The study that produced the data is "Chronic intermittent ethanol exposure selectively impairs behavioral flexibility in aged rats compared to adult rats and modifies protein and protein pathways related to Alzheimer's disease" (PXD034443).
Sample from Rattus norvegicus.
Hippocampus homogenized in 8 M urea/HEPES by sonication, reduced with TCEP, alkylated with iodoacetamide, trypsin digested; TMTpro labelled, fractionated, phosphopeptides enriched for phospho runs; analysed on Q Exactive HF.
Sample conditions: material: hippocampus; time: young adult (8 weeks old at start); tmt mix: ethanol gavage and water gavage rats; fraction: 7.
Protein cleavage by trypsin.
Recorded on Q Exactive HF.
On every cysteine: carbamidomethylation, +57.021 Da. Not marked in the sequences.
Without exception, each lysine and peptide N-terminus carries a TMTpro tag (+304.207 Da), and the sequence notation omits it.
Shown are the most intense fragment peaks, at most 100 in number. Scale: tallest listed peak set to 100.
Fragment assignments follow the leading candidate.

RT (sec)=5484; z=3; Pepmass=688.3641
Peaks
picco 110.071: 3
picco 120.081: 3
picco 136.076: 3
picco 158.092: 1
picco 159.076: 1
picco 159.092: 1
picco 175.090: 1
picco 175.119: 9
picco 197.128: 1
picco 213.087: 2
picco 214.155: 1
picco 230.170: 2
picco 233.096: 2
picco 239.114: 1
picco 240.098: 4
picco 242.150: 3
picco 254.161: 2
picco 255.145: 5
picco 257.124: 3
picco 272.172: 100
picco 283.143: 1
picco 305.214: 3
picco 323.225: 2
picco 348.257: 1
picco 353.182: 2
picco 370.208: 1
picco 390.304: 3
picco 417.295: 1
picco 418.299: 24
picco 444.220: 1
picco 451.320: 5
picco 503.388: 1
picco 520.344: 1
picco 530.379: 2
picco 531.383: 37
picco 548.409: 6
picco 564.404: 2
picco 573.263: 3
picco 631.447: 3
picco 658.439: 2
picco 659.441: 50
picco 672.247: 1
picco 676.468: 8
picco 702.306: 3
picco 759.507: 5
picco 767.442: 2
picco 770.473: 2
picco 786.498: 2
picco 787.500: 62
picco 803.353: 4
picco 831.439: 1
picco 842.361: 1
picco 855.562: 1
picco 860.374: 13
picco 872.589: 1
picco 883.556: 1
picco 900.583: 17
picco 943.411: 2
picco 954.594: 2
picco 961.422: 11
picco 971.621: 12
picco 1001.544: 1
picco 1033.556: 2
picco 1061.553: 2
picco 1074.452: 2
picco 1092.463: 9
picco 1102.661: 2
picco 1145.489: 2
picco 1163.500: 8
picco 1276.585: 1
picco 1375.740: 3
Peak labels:
* 175.119 = y(1)+ +R
* 272.172 = y(2)+ +P
* 444.220 = y(4)+ +GD
* 573.263 = y(5)+ +E
* 702.306 = y(6)+ +E
* 803.353 = y(7)+ +T
* 860.374 = y(8)+ +G
* 961.422 = y(9)+ +T
* 1092.463 = y(10)+ +M
* 1163.500 = y(11)+ +A
* 1276.585 = y(12)+ +L
* 418.299 = b(1)+ +L
* 531.383 = b(2)+ +L
* 659.441 = b(3)+ +Q
* 787.500 = b(4)+ +Q
* 900.583 = b(5)+ +L
* 971.621 = b(6)+ +A
* 1102.661 = b(7)+ +M
* 158.092 = y(1)-NH3+
* 254.161 = y(2)-H2O+
* 255.145 = y(2)-NH3+
* 842.361 = y(8)-H2O+
* 943.411 = y(9)-H2O+
* 1074.452 = y(10)-H2O+
* 1145.489 = y(11)-H2O+
* 770.473 = b(4)-NH3+
* 883.556 = b(5)-NH3+
* 954.594 = b(6)-NH3+
* 390.304 = a(1)+
* 503.388 = a(2)+
* 631.447 = a(3)+
* 759.507 = a(4)+
* 872.589 = a(5)+
* 159.076 = int. TG
* 213.087 = int. DP
* 214.155 = int. LQ-CO
* 233.096 = int. MT
* 242.150 = int. LQ
* 257.124 = int. QQ
* 370.208 = int. LQQ
* 305.214 = whole tag
Best match: LLQQLAMTGTEEGDPR, 99%
Monoisotopic mass: 2062.0689 Da; Share of listed intensity explained: 86%; Cleavages seen: 14 of 15; Protein match: GTPase activating protein and VPS9 domains 1 (Gapvd1, A0A8I5Y674); Position in protein: 347-362; Order not fixed by the main ion series: G13-D14